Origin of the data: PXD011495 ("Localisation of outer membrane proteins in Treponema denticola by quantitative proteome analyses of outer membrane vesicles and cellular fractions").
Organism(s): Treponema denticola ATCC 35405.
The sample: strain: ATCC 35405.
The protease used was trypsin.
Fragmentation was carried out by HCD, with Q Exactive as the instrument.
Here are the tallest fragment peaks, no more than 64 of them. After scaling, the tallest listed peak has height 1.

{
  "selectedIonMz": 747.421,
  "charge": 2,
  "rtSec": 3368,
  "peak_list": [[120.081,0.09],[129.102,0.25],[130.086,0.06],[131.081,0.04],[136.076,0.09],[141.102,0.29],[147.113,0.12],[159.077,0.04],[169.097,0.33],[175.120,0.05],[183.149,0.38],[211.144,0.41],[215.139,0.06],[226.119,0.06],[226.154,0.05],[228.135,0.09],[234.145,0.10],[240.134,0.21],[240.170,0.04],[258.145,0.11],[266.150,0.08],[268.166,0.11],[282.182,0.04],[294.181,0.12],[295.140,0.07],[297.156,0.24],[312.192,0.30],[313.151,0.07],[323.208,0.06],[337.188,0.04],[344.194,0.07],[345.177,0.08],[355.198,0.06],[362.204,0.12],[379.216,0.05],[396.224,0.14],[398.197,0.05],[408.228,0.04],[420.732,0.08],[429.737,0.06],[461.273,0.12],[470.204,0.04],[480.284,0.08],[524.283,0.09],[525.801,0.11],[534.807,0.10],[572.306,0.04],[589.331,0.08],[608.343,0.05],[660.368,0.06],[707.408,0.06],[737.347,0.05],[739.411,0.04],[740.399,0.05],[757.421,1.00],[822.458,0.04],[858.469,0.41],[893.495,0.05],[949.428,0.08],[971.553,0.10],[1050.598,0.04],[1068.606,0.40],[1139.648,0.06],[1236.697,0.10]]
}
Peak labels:
mz,ion
757.421,y7
211.144,int. LP
858.469,y8
1068.606,y10
183.149,int. LP-CO
169.097,int. PA
312.192,int. PLT
141.102,int. PA-CO
129.102,y1-H2O
297.156,int. PAQ
240.134,b3-H2O
396.224,int. PAQV
461.273,y4
294.181,int. PLT-H2O
147.113,y1
362.204,y3
258.145,b3
525.801,y10-H2O(2+)
534.807,y10(2+)
1236.697,y12
971.553,y9
234.145,y2
228.135,int. QV
524.283,int. PAQVQ
266.150,int. PAP
420.732,y8-H2O(2+)
589.331,y5
480.284,int. PAPLT
345.177,y3-NH3
344.194,y3-H2O
130.086,y1-NH3
660.368,y6
1139.648,y11
355.198,b4
429.737,y8(2+)
215.139,int. LT
608.343,int. PLTPAQ
740.399,y7-NH3
379.216,y7(2+)
408.228,b5-H2O
337.188,b4-H2O
1050.598,y10-H2O
739.411,y7-H2O
282.182,int. LPA
572.306,y5-NH3
Best match: GSLPAPLTPAQVQSK
Confidence in the match: high, 99%
Chemical formula: C66H112N18O21; Calculated monoisotopic mass: 1492.8249 Da; Matched intensity: 86%; Bonds covered: 12 of 14; Protein match: Metallo-beta-lactamase family protein (TDE_1541, Q73MG7); Species: Treponema denticola